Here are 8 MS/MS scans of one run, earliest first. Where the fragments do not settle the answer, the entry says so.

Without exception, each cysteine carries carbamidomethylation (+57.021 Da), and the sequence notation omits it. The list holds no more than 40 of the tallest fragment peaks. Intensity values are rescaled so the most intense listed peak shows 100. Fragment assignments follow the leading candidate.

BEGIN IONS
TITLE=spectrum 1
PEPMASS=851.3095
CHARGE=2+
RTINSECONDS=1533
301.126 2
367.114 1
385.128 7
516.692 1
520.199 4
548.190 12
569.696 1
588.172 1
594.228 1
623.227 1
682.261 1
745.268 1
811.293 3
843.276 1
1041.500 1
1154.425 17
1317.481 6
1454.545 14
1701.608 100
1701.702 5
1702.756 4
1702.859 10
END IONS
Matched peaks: [(682.261, "y5"), (811.293, "y6 +E"), (1154.425, "y9 +PMD"), (1317.481, "y10 +Y"), (1454.545, "y11 +H"), (385.128, "b3 +SCH"), (548.190, "b4 +Y"), (367.114, "b3-H2O"), (520.199, "a4"), (1701.608, "precursor")]
Candidates, best first: {"SCHYPMDECTMDR": "90%"}

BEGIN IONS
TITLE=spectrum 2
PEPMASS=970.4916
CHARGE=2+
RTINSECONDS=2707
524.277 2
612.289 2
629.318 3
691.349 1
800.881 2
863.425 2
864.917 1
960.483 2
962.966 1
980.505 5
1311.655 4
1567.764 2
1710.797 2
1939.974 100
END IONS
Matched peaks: [(980.505, "y9"), (1311.655, "y12 +PSF"), (629.318, "b6"), (960.483, "b9 +PSF"), (691.349, "y13-NH3 2+"), (1710.797, "y16-NH3"), (524.277, "b5-H2O"), (612.289, "b6-NH3"), (1939.974, "precursor")]
Candidates, best first: {"VIQSNSPSFPVGCHVVGR": "60%", "none of these": "40%"}

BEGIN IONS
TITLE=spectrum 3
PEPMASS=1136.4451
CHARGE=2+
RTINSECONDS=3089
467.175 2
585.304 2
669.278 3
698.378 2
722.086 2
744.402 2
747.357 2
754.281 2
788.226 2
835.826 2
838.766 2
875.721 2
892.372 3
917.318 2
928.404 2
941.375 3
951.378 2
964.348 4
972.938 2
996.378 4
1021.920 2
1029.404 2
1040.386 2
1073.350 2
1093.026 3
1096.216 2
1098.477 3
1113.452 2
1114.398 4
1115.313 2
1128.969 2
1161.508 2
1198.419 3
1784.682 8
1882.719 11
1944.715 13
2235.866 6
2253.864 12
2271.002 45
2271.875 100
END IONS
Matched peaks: [(467.175, "y3 +CCK"), (669.278, "y5 +TT"), (996.378, "y8 +PDD"), (1784.682, "y15"), (1944.715, "y16 +C"), (1029.404, "y17 2+ +I"), (928.404, "b8"), (964.348, "y16-NH3 2+"), (1098.477, "b10-H2O")]
Candidates, best first: {"DVICPDDISTCPDDTTCCK": "90%"}

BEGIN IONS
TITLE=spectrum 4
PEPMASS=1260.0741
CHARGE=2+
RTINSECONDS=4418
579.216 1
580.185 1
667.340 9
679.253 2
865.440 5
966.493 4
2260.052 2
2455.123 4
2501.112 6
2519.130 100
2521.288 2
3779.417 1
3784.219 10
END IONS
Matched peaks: [(667.340, "y5"), (865.440, "y7 +PT"), (966.493, "y8 +T"), (2260.052, "y20"), (679.253, "b6"), (2519.130, "precursor")]
Candidates, best first: {"VCNM(ox)GTCGTGLCLLTPTPPYYK": "60%", "none of these": "40%"}

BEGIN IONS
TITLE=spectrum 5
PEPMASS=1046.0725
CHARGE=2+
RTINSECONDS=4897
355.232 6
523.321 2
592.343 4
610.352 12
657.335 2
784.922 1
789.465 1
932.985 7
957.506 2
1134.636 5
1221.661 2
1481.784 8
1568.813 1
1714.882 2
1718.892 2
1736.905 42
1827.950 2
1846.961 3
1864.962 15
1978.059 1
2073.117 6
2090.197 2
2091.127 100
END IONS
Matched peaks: [(789.465, "y7"), (1134.636, "y10 +PTF"), (1221.661, "y11 +S"), (1481.784, "y13 +PY"), (1568.813, "y14 +S"), (1736.905, "y16 +PA"), (1864.962, "y17 +Q"), (932.985, "y17 2+"), (1978.059, "y18 +L"), (355.232, "b3 +LLQ"), (523.321, "b5 +PA"), (610.352, "b6 +S"), (957.506, "b9 +PYS"), (1718.892, "y16-H2O"), (1846.961, "y17-H2O"), (592.343, "b6-H2O"), (1827.950, "b17-H2O"), (2091.127, "precursor")]
Candidates, best first: {"LLQPASPYSPTFSELTIVK": "90%"}

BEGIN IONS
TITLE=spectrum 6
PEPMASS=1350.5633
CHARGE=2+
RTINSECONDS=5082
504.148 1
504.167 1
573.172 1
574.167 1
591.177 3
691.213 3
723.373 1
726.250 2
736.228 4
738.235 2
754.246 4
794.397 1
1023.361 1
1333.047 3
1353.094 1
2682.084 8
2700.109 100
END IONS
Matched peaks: [(723.373, "y7"), (794.397, "y8 +A"), (504.148, "b4"), (591.177, "b5 +S"), (754.246, "b6 +Y"), (573.172, "b5-H2O"), (574.167, "b5-NH3"), (736.228, "b6-H2O"), (726.250, "a6"), (2700.109, "precursor")]
Candidates, best first: {"DCNNSYPGMITNTMFCAGYLEGGK": "60%", "none of these": "40%"}

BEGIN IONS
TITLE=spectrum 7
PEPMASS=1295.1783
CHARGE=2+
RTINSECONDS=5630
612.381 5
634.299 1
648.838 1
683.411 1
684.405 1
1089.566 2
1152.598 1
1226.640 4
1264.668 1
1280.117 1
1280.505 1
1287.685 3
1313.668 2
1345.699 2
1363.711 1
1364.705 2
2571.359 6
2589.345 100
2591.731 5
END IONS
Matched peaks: [(612.381, "y5"), (683.411, "y6 +A"), (1226.640, "y11"), (1313.668, "y12 +S"), (1363.711, "b14"), (1345.699, "b14-H2O"), (2589.345, "precursor")]
Candidates, best first: {"LLSGFTADTSLLGSPPDSFAPLVQR": "60%", "none of these": "40%"}

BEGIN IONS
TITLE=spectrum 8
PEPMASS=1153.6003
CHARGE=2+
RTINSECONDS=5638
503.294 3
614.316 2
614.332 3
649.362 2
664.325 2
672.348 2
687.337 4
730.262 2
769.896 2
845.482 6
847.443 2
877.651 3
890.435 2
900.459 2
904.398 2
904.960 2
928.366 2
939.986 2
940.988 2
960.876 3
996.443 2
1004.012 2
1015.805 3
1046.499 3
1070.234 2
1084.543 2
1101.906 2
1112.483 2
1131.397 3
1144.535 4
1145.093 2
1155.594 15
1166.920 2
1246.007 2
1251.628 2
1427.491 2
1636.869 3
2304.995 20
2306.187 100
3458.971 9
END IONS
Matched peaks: [(649.362, "y5"), (845.482, "y7 +PV"), (769.896, "y13 2+"), (939.986, "y16 2+ +WGP"), (1004.012, "y17 2+ +Q"), (614.332, "b5"), (664.325, "y11-NH3 2+"), (847.443, "b8-H2O"), (1145.093, "precursor-NH3 2+"), (2306.187, "precursor")]
Candidates, best first: {"LSVQWGPPPTWPDPVNFQLK": "90%"}

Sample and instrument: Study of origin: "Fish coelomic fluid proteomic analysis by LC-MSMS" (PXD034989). Enzyme: trypsin. Spectra from timsTOF Pro.